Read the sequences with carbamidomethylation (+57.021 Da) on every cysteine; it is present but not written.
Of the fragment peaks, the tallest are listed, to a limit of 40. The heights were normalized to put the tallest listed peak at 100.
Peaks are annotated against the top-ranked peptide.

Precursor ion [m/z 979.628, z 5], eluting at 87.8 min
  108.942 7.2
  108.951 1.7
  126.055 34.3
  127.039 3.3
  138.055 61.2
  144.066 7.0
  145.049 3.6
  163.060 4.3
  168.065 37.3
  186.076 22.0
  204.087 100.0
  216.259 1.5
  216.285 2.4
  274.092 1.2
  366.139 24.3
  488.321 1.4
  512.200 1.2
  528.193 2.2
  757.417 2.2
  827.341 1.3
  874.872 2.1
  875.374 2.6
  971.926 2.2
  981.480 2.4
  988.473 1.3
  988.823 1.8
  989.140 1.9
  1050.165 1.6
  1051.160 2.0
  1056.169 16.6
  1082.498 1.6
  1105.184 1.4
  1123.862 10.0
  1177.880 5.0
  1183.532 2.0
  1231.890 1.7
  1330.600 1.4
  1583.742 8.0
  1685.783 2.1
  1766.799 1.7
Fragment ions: none made
Top candidate: no peptide assigned

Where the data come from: The analysed material came from Homo sapiens. Recorded for this sample: material: brain tissue; clinical group: idiopathic Parkinson's disease. Protease for the digest: trypsin. Fragmentation was carried out by HCD, with Q Exactive HF as the instrument.